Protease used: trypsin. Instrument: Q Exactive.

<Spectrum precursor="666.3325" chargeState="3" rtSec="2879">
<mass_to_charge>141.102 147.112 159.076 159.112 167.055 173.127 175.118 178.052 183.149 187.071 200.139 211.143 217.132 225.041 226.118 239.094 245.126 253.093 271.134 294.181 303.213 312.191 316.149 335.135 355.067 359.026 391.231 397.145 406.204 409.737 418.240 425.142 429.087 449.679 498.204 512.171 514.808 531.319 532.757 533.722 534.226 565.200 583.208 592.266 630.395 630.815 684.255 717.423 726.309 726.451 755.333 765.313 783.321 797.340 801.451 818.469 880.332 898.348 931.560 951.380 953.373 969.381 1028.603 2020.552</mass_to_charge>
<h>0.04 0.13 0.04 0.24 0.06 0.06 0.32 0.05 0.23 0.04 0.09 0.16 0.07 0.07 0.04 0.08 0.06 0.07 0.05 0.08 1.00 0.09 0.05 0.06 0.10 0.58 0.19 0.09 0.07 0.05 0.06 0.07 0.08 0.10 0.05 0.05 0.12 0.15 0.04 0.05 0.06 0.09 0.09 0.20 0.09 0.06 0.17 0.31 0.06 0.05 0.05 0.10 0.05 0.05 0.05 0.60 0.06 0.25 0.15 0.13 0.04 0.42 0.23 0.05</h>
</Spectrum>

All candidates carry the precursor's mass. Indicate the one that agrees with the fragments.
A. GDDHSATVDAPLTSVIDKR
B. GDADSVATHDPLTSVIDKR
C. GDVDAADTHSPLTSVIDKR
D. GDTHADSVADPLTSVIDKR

A. Number of matched b and y ions: 20 for A, 13 for B, 13 for C and 15 for D.

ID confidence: almost certain
What each peak is: y2 at 303.213, y7 at 818.469, b10 at 969.381, y1 at 175.118, y6 at 717.423, b9 at 898.348, y9 at 1028.603, int PL-CO at 183.149, b7 at 684.255, int PL at 211.143, y8 at 931.560, y4 at 531.319, b10-H2O at 951.380, y9^2+ at 514.808, b9^2+ at 449.679, b8-H2O at 765.313, a4 at 397.145, y5 at 630.395, b6 at 583.208, b6-H2O at 565.200, int PLT at 312.191, int PLT-H2O at 294.181, b4 at 425.142, int DH at 253.093, b9-H2O at 880.332, y3 at 418.240, b5 at 512.171, y7-NH3 at 801.451, b8 at 783.321, int TVD at 316.149, y7^2+ at 409.737, b11^2+ at 533.722, int SA at 159.076, int DA at 187.071
Likely co-fragmented peptide: AKGIGSIVVGDENYGEGSSR (3+), giving b2 at 200.139, y4 at 406.204, y6 at 592.266, b8 at 726.451, y7 at 755.333